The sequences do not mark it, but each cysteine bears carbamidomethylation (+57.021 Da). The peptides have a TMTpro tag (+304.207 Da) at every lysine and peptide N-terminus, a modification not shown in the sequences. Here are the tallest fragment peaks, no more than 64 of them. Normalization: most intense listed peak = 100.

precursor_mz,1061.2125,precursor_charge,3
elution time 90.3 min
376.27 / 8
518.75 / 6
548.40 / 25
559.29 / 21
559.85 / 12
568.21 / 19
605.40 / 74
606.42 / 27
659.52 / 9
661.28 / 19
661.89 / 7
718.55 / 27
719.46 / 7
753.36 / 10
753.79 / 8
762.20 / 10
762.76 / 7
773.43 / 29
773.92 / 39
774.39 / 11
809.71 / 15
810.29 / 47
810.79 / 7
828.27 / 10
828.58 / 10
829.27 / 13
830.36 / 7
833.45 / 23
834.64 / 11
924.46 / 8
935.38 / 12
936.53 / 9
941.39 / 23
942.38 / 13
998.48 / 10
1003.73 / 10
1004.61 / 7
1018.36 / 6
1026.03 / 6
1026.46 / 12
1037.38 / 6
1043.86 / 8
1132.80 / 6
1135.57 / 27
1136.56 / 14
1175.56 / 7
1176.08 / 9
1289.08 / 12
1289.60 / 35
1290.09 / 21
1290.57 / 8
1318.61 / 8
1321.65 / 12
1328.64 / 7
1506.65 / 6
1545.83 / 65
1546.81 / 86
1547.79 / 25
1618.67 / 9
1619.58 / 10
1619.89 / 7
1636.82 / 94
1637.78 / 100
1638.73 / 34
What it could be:
#1 APADFETVDADSIPANMEGLDIGPK: very high
Formula: C127[13C]14H223N29[15N]4O47S
Calculated mass: 3180.6146 Da
Mass error: +0.3 ppm
Intensity explained: 52%
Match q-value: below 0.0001
Source protein: Phosphoglycerate kinase (pgk, A0A291Q5S5)
Protein positions: 284-308
Precursor neutral mass: 3180.616 Da
Peak assignments: 376.27 = b1, 518.75 = b7^2, 548.40 = y2, 605.40 = y3, 606.42 = y3 13C, 659.52 = b4, 718.55 = y4, 719.46 = y4 13C, 753.36 = b12-H2O^2, 773.43 = y12^2, 833.45 = y5, 834.64 = y5 13C, 935.38 = b6, 936.53 = b6 13C, 1003.73 = y7, 1004.61 = y7 13C, 1132.80 = y8, 1135.57 = b8, 1136.56 = b8 13C, 1175.56 = b20^2, 1289.60 = b22^2, 1321.65 = b10, 1545.83 = y12, 1636.82 = b13, 1637.78 = b13 13C

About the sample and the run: The sample originates from Streptomyces formicae. Recorded for this sample: material: whole-cell biomass; medium: SFM agar; time: 5 days growth. Digestion was done with trypsin. Spectra were acquired by CID fragmentation; the instrument was Orbitrap Eclipse. Expect fragment mass errors of up to 0.5 m/z.